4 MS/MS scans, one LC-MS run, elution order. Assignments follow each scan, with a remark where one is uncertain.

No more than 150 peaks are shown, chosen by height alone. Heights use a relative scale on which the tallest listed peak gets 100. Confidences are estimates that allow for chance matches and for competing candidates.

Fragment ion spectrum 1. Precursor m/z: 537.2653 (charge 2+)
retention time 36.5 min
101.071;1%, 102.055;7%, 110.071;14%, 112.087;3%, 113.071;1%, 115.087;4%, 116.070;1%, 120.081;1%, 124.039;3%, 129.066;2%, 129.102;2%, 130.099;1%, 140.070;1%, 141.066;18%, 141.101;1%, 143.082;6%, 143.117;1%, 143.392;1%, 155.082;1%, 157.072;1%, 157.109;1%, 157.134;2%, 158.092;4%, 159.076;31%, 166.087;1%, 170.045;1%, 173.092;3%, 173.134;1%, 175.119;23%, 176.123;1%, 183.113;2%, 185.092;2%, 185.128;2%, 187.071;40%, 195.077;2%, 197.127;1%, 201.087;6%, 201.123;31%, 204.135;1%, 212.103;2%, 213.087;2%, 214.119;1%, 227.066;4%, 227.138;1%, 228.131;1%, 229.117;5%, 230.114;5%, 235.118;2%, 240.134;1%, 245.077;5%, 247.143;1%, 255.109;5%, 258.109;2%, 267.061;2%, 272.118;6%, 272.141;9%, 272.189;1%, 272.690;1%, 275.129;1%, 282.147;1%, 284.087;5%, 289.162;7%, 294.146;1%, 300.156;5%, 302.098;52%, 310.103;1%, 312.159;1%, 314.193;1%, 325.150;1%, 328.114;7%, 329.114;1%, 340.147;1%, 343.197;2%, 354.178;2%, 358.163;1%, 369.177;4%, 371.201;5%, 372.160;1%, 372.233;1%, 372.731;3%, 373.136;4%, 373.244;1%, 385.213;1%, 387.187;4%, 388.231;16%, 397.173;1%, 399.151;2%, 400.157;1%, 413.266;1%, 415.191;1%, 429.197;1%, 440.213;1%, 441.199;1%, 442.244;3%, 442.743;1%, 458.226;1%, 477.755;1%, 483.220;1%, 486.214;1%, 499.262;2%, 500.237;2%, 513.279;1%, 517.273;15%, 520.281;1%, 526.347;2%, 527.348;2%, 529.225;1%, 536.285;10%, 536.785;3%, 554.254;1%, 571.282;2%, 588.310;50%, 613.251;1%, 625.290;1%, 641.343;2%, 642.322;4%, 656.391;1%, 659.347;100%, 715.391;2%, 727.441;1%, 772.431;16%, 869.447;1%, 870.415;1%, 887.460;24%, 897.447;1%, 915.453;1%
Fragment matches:
| m/z | ion |
|---|---|
| 659.35 | y6 |
| 302.10 | b3 |
| 588.31 | y5 |
| 187.07 | b2 |
| 159.08 | a2 |
| 201.12 | int DI-CO |
| 887.46 | y8 |
| 175.12 | y1 |
| 388.23 | y3 |
| 772.43 | y7 |
| 517.27 | y4 |
| 102.06 | immonium E |
| 289.16 | y2 |
| 143.08 | int AA |
| 201.09 | int AE |
| 245.08 | int ED |
| 371.20 | y3-NH3 |
| 284.09 | b3-H2O |
| 229.12 | int DI |
| 300.16 | int DIA |
| 642.32 | y6-NH3 |
| 227.07 | int ED-H2O |
| 115.09 | int AA-CO |
| 158.09 | y1-NH3 |
| 112.09 | immonium R-NH3 |
| 173.09 | int AE-CO |
| 571.28 | y5-NH3 |
| 499.26 | y4-H2O |
| 185.13 | int IA |
| 157.13 | int IA-CO |
| 214.12 | int VN |
| 157.11 | y1-H2O |
| 397.17 | b4-H2O |
| 869.45 | y8-H2O |
| 429.20 | int EDIA |
| 176.12 | y1+i |
| 358.16 | int EDI |
Peptide call: GEDIAAEVNR
Match confidence: almost certain, 99%
Explained intensity: 72% | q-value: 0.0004 | Protein match: Rrf2 family transcriptional regulator (JK351_09405, A0A8T5CXZ1) | Location: 30-39

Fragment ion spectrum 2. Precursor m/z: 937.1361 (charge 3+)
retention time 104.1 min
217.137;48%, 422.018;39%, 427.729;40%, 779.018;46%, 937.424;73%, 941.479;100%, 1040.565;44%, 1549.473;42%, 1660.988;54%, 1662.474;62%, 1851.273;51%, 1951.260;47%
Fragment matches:
| m/z | ion |
|---|---|
| 941.48 | y8 |
| 217.14 | a2 |
| 1040.57 | y9 |
| 427.73 | y7(2+) |
Peptide call: MIPPIANNFVAGETADGAVSHVESLNR
Match confidence: about even, 60%

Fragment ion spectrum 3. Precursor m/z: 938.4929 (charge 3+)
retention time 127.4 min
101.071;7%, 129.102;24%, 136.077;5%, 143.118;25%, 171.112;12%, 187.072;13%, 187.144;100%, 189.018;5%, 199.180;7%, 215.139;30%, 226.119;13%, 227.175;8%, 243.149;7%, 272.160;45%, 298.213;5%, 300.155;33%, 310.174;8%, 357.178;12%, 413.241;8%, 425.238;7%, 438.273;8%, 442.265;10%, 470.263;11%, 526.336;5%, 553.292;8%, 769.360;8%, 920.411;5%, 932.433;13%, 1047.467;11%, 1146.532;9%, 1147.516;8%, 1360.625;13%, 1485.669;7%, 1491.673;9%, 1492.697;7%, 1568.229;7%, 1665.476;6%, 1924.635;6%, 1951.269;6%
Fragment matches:
| m/z | ion |
|---|---|
| 187.14 | a2 |
| 272.16 | b3 |
| 300.16 | int IGE |
| 215.14 | b2 |
| 143.12 | int LG-CO |
| 129.10 | y1-H2O |
| 932.43 | y7 |
| 1360.63 | y11 |
| 187.07 | int GE |
| 171.11 | int LG |
| 357.18 | int GIGE |
| 1047.47 | y8 |
| 442.27 | b5 |
| 1491.67 | y12 |
| 1146.53 | y9 |
| 413.24 | int IGEL |
| 310.17 | y2 |
| 227.18 | int LI |
| 769.36 | y6 |
| 438.27 | y3 |
| 553.29 | y4 |
| 199.18 | int LI-CO |
| 136.08 | immonium Y |
| 298.21 | int IIA |
Peptide call: TLGIGELIIAVNKMDVVDYSEDKYK
Match confidence: almost certain, 99%
Explained intensity: 80% | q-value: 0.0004

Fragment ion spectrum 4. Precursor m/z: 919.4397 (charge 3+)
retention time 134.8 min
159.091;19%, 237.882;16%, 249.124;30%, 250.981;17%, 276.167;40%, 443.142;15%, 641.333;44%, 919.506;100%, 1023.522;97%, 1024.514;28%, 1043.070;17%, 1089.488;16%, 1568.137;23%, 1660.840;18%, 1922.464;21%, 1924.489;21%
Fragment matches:
| m/z | ion |
|---|---|
| 1023.52 | y9 |
| 641.33 | y5 |
| 276.17 | y2 |
| 249.12 | a2 |
| 159.09 | immonium W |
Peptide call: EFTEEVVEWLADEGVPAVDHLDTR
Match confidence: about even, 60%

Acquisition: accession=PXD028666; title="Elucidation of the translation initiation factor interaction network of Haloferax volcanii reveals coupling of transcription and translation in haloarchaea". Sample origin: Haloferax volcanii. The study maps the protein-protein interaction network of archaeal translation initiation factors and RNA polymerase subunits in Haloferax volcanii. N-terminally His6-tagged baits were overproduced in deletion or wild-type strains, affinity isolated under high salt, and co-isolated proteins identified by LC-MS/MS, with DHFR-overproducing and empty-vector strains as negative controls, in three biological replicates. Nickel-chelating Sepharose affinity eluates dialyzed, trypsin digested, C18 desalted; nanoLC on 50 cm C18 column, Orbitrap Velos Pro, data-dependent CID or HCD MS/MS; Proteome Discoverer SEQUEST search. The sample: material: cytoplasmic extract, nickel affinity eluate; extract: His6-tag co-affinity isolation, tryptic digest. Proteins were digested with trypsin. Recorded with HCD fragmentation (instrument: LTQ Orbitrap Velos).